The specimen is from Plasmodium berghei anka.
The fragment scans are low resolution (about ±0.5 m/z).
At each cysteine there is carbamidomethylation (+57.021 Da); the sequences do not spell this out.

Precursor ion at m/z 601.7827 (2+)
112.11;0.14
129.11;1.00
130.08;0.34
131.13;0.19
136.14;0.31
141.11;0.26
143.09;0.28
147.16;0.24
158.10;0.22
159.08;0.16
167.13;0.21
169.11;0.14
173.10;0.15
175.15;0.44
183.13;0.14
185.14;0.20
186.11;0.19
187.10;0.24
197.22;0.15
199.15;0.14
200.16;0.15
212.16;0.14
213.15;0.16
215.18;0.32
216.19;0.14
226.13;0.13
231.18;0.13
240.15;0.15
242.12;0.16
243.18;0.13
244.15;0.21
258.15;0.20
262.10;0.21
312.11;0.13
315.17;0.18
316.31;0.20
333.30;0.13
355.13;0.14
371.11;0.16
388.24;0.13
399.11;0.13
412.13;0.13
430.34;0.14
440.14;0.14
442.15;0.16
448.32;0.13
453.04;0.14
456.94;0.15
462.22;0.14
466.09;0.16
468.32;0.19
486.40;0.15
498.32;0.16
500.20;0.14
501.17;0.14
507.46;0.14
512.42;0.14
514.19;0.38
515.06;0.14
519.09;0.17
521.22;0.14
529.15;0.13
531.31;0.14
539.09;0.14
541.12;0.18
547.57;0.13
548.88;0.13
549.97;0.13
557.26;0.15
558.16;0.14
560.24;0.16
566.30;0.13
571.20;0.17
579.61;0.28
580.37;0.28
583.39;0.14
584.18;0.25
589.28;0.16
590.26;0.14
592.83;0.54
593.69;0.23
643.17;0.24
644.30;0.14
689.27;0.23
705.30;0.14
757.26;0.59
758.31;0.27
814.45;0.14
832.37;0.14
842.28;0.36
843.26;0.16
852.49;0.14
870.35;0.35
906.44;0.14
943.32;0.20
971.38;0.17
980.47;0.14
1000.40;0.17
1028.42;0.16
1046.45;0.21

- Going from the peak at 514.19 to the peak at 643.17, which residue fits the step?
  Observed 128.98, residue mass 129.04, matched to glutamate (E).

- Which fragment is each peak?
  175.15	y1
262.10	y2
560.24	y5
689.27	y6
200.16	b2
514.19	b4
643.17	b5
757.26	b6
1028.42	b9
158.10	y1-NH3
244.15	y2-H2O
183.13	b2-NH3
592.83	parent-H2O(2+)
515.06	b4+i

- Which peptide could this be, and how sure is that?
  KAFS(ph)ENALSR, probability 0.98